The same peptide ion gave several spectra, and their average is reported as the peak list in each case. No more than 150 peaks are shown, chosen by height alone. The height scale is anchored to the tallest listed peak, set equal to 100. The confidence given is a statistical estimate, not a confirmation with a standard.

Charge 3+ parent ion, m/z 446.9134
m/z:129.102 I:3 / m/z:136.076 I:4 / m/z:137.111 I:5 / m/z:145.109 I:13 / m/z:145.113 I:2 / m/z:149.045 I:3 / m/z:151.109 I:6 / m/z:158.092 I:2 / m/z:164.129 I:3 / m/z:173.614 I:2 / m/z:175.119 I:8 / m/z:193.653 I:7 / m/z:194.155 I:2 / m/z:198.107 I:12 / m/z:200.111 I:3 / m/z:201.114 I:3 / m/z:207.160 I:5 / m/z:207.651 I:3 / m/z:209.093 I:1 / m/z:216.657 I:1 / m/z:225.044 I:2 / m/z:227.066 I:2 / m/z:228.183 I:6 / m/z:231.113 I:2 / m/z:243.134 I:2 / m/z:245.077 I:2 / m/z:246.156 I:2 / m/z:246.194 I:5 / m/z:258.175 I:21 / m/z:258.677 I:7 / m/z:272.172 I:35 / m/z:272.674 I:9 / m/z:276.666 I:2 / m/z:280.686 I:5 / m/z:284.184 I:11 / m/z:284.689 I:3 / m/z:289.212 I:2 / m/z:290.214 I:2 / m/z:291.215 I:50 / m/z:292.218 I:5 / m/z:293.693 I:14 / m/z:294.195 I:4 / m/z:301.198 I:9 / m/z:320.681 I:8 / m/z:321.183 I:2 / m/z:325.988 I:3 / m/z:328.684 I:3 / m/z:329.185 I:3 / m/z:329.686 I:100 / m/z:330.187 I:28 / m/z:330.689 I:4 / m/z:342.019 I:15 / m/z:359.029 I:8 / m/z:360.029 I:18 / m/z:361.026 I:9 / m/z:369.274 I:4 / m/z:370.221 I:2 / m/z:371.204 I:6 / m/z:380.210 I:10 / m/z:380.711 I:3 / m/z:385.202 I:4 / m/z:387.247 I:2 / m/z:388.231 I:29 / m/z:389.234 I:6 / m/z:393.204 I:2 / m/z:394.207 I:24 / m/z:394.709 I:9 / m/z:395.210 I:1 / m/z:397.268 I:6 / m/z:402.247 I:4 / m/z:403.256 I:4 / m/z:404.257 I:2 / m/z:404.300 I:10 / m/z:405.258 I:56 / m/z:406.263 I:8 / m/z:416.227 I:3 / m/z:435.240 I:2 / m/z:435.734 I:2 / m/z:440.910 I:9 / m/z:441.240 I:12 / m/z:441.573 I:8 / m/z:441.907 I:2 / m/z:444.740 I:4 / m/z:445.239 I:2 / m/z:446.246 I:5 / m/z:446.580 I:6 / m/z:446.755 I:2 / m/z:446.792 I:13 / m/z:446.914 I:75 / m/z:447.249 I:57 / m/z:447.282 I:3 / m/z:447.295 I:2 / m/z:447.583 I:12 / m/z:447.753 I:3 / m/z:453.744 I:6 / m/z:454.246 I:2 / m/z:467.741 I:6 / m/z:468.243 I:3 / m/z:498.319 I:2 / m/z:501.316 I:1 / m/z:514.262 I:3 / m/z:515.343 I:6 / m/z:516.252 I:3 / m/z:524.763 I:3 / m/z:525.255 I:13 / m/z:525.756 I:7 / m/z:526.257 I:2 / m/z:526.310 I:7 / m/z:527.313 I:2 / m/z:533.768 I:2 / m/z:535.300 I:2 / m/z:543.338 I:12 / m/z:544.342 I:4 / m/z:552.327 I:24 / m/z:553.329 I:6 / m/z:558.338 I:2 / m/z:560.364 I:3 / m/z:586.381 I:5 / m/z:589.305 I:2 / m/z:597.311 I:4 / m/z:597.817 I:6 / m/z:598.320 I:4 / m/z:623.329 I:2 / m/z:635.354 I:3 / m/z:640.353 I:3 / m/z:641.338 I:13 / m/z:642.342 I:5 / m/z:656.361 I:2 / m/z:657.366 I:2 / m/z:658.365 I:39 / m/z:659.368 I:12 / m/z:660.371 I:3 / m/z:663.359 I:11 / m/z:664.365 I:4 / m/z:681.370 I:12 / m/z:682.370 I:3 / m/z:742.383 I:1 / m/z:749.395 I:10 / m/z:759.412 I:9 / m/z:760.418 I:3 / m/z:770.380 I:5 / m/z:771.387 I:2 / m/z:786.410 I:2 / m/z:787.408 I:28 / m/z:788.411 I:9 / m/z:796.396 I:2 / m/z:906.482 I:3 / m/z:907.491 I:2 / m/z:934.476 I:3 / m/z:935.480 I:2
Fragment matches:
| m/z | ion |
|---|---|
| 145.109 | intact tag |
| 151.109 | b1^2 |
| 207.651 | b2^2 |
| 227.066 | internal ED-H2O |
| 243.134 | internal IE |
| 245.077 | internal ED |
| 272.172 | b3^2 |
| 272.674 | b3^2 13C |
| 276.666 | y3^2 |
| 291.215 | y1 |
| 292.218 | y1 13C |
| 320.681 | b4-H2O^2 |
| 321.183 | b4-H2O^2 13C |
| 329.686 | b4^2 |
| 330.187 | b4^2 13C |
| 330.689 | b4^2 13C2 |
| 385.202 | b5-H2O^2 |
| 387.247 | y2-H2O |
| 388.231 | y2-NH3 |
| 389.234 | y2-NH3 13C |
| 394.207 | b5^2 |
| 394.709 | b5^2 13C |
| 395.210 | b5^2 13C2 |
| 397.268 | b2-NH3 |
| 405.258 | y2 |
| 406.263 | y2 13C |
| 440.910 | precursor-H2O^3 |
| 441.240 | precursor-NH3^3 |
| 441.573 | precursor-NH3^3 13C |
| 441.907 | precursor-NH3^3 13C2 |
| 446.914 | precursor^3 |
| 447.249 | precursor^3 13C |
| 447.583 | precursor^3 13C2 |
| 467.741 | b6^2 |
| 468.243 | b6^2 13C |
| 515.343 | a3 |
| 516.252 | b7-NH3^2 |
| 524.763 | b7^2 |
| 526.310 | b3-NH3 |
| 527.313 | b3-NH3 13C |
| 535.300 | y3-NH3 |
| 543.338 | b3 |
| 544.342 | b3 13C |
| 552.327 | y3 |
| 553.329 | y3 13C |
| 640.353 | b4-H2O |
| 641.338 | b4-NH3 |
| 642.342 | b4-NH3 13C |
| 658.365 | b4 |
| 659.368 | b4 13C |
| 660.371 | b4 13C2 |
| 663.359 | y4-H2O |
| 664.365 | y4-H2O 13C |
| 681.370 | y4 |
| 682.370 | y4 13C |
| 759.412 | a5 |
| 760.418 | a5 13C |
| 770.380 | b5-NH3 |
| 771.387 | b5-NH3 13C |
| 787.408 | b5 |
| 788.411 | b5 13C |
| 796.396 | y5 |
| 906.482 | a6 |
| 907.491 | a6 13C |
| 934.476 | b6 |
| 935.480 | b6 13C |
Matches:
* (itraq4)-RIEDEFNK(itraq4) (0.99)
Mods: an iTRAQ 4-plex tag on the N-terminus and an iTRAQ 4-plex tag on K8 | Bonds covered: 7 of 7 | Stretches of unproven order: none

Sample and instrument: The sample under study is from Plasmodium falciparum. Fragmentation mode: HCD.